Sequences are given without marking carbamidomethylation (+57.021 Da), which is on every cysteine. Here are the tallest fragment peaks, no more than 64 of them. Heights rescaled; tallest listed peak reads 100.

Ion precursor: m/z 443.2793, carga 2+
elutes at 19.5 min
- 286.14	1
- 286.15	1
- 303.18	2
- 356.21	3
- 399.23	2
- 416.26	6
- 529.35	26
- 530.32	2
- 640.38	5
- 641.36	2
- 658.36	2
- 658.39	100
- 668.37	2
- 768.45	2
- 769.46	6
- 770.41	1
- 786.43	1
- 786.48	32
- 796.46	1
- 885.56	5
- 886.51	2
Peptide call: VKEILQR
Certainty: 0.99
Modifications: none
Monoisotopic mass: 884.5444 Da
Precursor error: -0.3 ppm
Share of listed intensity explained: 91%
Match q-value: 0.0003
Protein match: ATP synthase subunit beta (atpD, A0A3M7TGU0)
Protein's organism: Chryseobacterium nematophagum
Measured neutral mass: 884.544 Da
Stretches of unproven order: Q6-R7
Matched peaks: 303.18 -> y2 | 416.26 -> y3 | 529.35 -> y4 | 658.39 -> y5 | 786.48 -> y6 | 286.15 -> y2-NH3 | 640.38 -> y5-H2O | 641.36 -> y5-NH3 | 769.46 -> y6-NH3 | 885.56 -> parent

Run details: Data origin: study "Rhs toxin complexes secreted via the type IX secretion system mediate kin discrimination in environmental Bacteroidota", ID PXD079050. Organism: Chryseobacterium nematophagum. The sample: material: culture supernatant (secreted proteins); genotype: wild type; time: overnight culture; extract: TCA precipitation. Digestion of the proteins employed trypsin. Instrument: timsTOF HT.